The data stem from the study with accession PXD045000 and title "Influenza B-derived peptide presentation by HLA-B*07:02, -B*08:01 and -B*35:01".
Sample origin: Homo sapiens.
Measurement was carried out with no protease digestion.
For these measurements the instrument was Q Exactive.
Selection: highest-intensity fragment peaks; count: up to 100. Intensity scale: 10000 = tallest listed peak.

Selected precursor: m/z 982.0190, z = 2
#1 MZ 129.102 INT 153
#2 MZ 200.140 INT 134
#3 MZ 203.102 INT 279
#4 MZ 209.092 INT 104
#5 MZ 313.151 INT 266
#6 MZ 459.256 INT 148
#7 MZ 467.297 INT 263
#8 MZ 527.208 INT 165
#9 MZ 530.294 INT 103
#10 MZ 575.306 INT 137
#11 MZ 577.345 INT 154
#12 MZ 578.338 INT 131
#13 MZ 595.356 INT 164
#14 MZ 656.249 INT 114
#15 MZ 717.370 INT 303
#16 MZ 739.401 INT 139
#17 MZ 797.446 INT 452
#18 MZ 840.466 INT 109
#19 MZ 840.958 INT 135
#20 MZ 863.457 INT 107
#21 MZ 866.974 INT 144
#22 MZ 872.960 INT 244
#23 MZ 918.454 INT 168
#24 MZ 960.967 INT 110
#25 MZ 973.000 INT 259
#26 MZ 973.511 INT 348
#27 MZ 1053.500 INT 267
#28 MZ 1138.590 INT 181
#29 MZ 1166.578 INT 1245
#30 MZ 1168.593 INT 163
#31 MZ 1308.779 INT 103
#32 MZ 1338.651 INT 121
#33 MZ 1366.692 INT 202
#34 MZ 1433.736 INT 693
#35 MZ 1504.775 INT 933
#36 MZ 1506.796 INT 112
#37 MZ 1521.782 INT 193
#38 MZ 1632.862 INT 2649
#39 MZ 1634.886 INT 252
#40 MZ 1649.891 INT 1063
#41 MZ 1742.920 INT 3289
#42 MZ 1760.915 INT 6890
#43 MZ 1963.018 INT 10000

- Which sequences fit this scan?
  #1 APDQDEIQRLPGLAKQPS 99%

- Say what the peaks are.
  1963.018 (p); 1760.915 (b16); 1742.920 (b16-H2O); 1632.862 (b15); 1166.578 (b10); 1504.775 (b14); 1433.736 (b13); 797.446 (y8); 973.511 (p-NH3(2+)); 717.370 (b13(2+)); 203.102 (y2); 1053.500 (b9); 313.151 (y3-H2O); 467.297 (internal PGLAK); 973.000 (p-H2O(2+)); 1138.590 (a10); 527.208 (b5); 595.356 (internal PGLAKQ); 459.256 (y4); 200.140 (internal AK); 656.249 (b6); 840.466 (y15(2+)); 530.294 (y5)

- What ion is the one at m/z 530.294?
  Peak m/z 530.294 -> y5: the last 5 residues (AKQPS), charge 1+.

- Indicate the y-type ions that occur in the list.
  y2, y4, y5, y8 and y15.

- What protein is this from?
  Lysosomal protective protein (CTSA, P10619), residues 29 to 46.

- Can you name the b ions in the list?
  b5, b6, b9, b10, b13, b14, b15 and b16.